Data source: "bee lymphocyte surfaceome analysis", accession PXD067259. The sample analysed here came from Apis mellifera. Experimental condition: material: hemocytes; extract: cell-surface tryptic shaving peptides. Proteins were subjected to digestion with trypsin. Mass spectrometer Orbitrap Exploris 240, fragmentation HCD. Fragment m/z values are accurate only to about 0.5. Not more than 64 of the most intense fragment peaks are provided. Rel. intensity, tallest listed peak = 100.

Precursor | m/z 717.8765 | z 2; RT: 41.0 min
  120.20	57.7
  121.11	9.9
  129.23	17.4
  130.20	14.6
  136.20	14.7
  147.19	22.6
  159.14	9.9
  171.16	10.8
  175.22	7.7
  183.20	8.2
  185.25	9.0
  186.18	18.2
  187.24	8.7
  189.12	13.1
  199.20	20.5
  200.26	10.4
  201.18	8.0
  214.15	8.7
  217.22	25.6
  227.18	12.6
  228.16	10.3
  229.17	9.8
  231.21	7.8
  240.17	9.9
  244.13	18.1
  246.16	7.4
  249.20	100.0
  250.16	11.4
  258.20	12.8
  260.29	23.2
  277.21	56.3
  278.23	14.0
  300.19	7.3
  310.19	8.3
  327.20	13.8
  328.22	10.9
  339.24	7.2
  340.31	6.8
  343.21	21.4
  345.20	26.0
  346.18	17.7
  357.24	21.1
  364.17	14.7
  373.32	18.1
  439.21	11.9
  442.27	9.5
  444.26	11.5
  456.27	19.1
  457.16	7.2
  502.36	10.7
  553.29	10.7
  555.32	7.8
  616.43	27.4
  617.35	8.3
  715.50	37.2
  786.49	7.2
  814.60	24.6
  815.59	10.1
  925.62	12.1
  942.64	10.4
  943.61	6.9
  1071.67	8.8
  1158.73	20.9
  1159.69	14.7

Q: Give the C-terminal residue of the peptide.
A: Lysine, K.

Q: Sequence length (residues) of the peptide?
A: 12 residues in total.

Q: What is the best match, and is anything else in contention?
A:
1) FESEQVVNELLK, probability 99%

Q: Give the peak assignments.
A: 129.23 is y1-H2O, 147.19 is y1, 249.20 is a2, 260.29 is y2, 277.21 is b2, 364.17 is b3, 373.32 is y3, 502.36 is y4, 616.43 is y5, 617.35 is y5 iso1, 715.50 is y6, 814.60 is y7, 815.59 is y7 iso1, 925.62 is y8-NH3, 942.64 is y8, 943.61 is y8 iso1, 1071.67 is y9, 1158.73 is y10, 1159.69 is y10 iso1